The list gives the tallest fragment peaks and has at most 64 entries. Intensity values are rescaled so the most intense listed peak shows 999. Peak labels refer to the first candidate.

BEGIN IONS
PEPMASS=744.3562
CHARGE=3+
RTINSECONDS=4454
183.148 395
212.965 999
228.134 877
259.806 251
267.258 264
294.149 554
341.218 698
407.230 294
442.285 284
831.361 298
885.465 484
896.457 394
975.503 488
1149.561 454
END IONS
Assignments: b2 = 228.13, y2 = 294.15, b3 = 341.22, y3 = 407.23, y7 = 896.46
Hits:
- INLLSSGDGGYEEDINFLM[Oxidation]K	strong, 90%
PTMs: oxidation on M19
Cleavages seen: 5 of 19
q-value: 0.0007
Source protein: Angiotensin-converting enzyme (ACE, P12820)
Position in protein: 1035-1054
Neutral mass: 2230.047 Da
Residues whose order the peaks leave open: I1-N2, L4-E13, D14-F17, M19-K20

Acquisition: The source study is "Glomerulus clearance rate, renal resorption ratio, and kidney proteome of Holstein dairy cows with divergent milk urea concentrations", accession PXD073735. This sample is of Bos taurus origin. Sample conditions: strain: German Holstein; material: kidney cortex and medulla; medium: total mixed ration, 15% crude protein. Proteins were cut into peptides with trypsin. The instrument in this experiment was Q Exactive HF.